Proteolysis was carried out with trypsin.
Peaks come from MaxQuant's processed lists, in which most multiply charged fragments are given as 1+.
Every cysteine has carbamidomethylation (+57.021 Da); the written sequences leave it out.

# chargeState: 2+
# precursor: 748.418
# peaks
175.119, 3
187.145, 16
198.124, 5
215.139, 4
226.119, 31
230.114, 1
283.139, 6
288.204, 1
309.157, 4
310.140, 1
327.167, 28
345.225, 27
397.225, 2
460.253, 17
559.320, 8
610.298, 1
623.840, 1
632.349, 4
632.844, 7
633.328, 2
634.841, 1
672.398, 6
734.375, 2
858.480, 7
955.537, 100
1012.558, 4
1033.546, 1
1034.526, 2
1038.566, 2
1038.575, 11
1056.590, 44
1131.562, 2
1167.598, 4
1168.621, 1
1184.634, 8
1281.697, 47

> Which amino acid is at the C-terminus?
The residue is arginine (R).

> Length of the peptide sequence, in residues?
Residues: 13.

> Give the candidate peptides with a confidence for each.
TLPQTPWLVN[Deamidated]GLR
Probability: 99%

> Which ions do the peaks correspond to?
175.119 [y1], 187.145 [a2], 198.124 [int PQ-CO], 215.139 [b2], 226.119 [int PQ], 230.114 [int QT], 288.204 [y2], 309.157 [int PQT-H2O], 327.167 [int PQT], 345.225 [y3], 397.225 [int PWL], 460.253 [y4], 559.320 [y5], 610.298 [int PQTPW], 632.349 [y11-H2O++], 632.844 [y11-NH3++], 672.398 [y6], 858.480 [y7], 955.537 [y8], 1038.575 [y9-H2O], 1056.590 [y9], 1184.634 [y10], 1281.697 [y11]

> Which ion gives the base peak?
The peak at m/z 955.537 is y8: the last 8 residues (PWLVNGLR), charge 1+.

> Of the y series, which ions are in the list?
y1, y2, y3, y4, y5, y6, y7, y8, y9, y10 and y11.